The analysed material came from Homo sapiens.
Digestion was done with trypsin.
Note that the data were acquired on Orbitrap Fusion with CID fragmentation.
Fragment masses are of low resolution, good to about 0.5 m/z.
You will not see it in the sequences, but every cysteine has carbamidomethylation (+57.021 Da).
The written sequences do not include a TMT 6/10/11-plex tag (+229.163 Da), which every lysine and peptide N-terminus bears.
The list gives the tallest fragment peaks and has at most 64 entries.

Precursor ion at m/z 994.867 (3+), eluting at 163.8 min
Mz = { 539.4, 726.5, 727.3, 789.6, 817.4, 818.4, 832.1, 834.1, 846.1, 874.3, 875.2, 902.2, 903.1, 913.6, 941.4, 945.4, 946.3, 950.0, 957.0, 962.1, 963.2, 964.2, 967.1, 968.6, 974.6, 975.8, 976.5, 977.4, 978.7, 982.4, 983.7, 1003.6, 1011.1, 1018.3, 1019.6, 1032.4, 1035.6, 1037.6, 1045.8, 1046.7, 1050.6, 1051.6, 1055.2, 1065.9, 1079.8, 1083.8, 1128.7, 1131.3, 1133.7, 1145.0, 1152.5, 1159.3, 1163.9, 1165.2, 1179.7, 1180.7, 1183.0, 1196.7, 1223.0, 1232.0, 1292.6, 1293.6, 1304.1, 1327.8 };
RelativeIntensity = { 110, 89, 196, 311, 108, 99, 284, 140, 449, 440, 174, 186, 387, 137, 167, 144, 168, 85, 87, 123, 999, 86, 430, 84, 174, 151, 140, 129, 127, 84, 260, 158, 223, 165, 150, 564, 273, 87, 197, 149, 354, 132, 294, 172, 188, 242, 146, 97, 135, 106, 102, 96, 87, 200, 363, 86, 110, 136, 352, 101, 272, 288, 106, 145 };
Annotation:
mz,ion
539.4,y2
874.3,y5
945.4,y6
1032.4,y7
1179.7,y8
1292.6,y9
967.1,y15²⁺
1035.6,y16²⁺
1128.7,y17²⁺
1327.8,y21²⁺
727.3,b5
913.6,b6
1050.6,b7
789.6,b12²⁺
846.1,b13²⁺
1019.6,b16²⁺
1055.2,b17²⁺
1083.8,b18²⁺
1165.2,b19²⁺
1223.0,b20²⁺
1304.1,b21²⁺
817.4,y4 or y12²⁺
875.2,y5+i
1051.6,b7+i
1180.7,y8+i
Call: VGLVEWHPTTNNILFSAGYDYK
Est. probability: 99%
Calculated mass: 2981.5693 Da
Share of listed intensity explained: 48%
Bonds covered: 14 of 21
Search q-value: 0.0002
Protein match: Coronin-2B (CORO2B, Q9UQ03)
Location: 140-161
Species: Homo sapiens
Order not fixed by the main ion series: G2-E5, P8-N12